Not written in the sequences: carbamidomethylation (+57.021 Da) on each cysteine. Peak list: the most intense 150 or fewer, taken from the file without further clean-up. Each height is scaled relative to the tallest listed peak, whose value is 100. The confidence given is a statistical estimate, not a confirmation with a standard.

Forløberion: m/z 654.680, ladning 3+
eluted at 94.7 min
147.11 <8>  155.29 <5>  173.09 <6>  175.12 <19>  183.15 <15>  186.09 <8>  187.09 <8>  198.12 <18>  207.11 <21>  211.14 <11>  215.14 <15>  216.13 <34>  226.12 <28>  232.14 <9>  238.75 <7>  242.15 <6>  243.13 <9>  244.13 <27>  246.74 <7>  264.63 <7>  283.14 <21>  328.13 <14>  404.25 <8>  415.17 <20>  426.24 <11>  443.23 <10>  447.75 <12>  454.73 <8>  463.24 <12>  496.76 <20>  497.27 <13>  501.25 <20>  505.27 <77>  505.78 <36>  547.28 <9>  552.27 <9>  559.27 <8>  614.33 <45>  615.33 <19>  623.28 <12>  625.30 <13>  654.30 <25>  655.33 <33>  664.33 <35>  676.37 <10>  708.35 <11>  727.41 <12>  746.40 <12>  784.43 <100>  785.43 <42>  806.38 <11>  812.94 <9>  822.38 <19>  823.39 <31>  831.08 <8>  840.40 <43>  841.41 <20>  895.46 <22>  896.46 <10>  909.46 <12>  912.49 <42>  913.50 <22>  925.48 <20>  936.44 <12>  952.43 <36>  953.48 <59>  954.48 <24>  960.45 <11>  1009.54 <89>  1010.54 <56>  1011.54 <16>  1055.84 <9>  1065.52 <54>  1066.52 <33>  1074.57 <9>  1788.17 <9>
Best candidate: YNHPLTNLPQGIIYYR
Estimated confidence: 0.99
Elemental formula: C92H136N24O24; Backbone bonds with an ion: 10 of 15; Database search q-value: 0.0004; Neutral mass: 1961.018 Da; Stretches of unproven order: Y1-H3, P4-L5, T6-N7
Assigned peaks:
* 175.12 = y1
* 183.15 = internal-PL-CO
* 186.09 = internal-QG
* 198.12 = internal-PQ-CO
* 211.14 = internal-PL
* 215.14 = internal-LT
* 226.12 = internal-PQ
* 283.14 = internal-PQG
* 415.17 = b3
* 426.24 = internal-PLTN
* 496.76 = y8-NH3++
* 497.27 = y8-NH3++ isotope
* 501.25 = y3
* 505.27 = y8++
* 505.78 = y8++ isotope
* 614.33 = y4
* 615.33 = y4 isotope
* 625.30 = b5
* 708.35 = b6-H2O
* 727.41 = y5
* 784.43 = y6
* 785.43 = y6 isotope
* 822.38 = b7-H2O
* 840.40 = b7
* 841.41 = b7 isotope
* 895.46 = y7-NH3
* 896.46 = y7-NH3 isotope
* 912.49 = y7
* 913.50 = y7 isotope
* 936.44 = b8-NH3
* 953.48 = b8
* 954.48 = b8 isotope
* 1009.54 = y8
* 1010.54 = y8 isotope
* 1011.54 = y8 2nd isotope

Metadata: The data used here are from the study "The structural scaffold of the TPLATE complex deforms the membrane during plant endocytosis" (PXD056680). Species: Arabidopsis thaliana. Purified TPLATE complex crosslinked with DSSO in solution, reduced, alkylated, Trypsin/LysC digested; nanoLC on 50 cm μPAC C18 column, Orbitrap Fusion Lumos data-dependent acquisition with stepped HCD. Proteins were proteolysed with trypsin.